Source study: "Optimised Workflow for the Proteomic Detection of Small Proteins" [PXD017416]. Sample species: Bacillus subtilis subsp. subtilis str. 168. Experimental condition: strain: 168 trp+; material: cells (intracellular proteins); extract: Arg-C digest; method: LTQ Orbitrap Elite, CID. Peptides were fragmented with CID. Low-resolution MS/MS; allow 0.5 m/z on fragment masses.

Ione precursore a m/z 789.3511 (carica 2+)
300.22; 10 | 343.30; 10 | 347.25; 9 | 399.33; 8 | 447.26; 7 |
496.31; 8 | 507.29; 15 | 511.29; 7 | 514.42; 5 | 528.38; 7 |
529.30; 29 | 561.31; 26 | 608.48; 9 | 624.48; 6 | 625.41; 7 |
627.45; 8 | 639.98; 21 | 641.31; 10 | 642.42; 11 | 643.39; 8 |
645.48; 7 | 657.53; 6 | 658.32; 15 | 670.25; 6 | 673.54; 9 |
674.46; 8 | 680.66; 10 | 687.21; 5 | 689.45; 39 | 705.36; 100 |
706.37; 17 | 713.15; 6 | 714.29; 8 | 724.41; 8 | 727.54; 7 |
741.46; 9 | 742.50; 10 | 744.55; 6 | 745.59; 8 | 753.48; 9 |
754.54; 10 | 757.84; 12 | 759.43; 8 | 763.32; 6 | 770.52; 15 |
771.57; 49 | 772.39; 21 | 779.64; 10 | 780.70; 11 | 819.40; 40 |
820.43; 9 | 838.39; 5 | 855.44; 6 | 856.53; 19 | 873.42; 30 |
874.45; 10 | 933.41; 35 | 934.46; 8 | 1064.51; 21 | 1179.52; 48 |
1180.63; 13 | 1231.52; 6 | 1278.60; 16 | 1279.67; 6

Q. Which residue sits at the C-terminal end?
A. Arginine (R).

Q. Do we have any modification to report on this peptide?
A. Yep: carbamidomethylation on C11.

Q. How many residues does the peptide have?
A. Length: 14 residues.

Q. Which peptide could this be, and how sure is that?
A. SIVVDMNNPTC(+57.02)GDR (secure, 99%)

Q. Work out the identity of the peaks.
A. 705.36 (y6), 1179.52 (y10), 819.40 (y7), 689.45 (y12²⁺), 933.41 (y8), 873.42 (b8), 1064.51 (y9), 639.98 (y11²⁺), 856.53 (b8-NH3), 706.37 (y6+i), 1278.60 (y11), 507.29 (y4), 1180.63 (y10+i), 780.70 (p-H2O²⁺), 300.22 (b3), 874.45 (b8+i), 742.50 (b7-NH3), 820.43 (y7+i), 347.25 (y3), 741.46 (b7-H2O), 496.31 (b5-H2O), 759.43 (b7), 934.46 (y8+i), 627.45 (b6-H2O), 399.33 (b4), 645.48 (b6), 1279.67 (y11+i), 855.44 (b8-H2O), 1231.52 (b11), 514.42 (b5)

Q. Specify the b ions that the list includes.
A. b3, b4, b5, b6, b7, b8 and b11.

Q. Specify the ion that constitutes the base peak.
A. The peak at m/z 705.36 is the ion y6, which here means the last 6 residues (PTCGDR), charge 1+.

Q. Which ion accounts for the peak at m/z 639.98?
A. Assignment for m/z 639.98: y11²⁺, i.e. the last 11 residues (VDMNNPTCGDR), charge 2+.

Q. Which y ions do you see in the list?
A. y3, y4, y6, y7, y8, y9, y10, y11 and y12.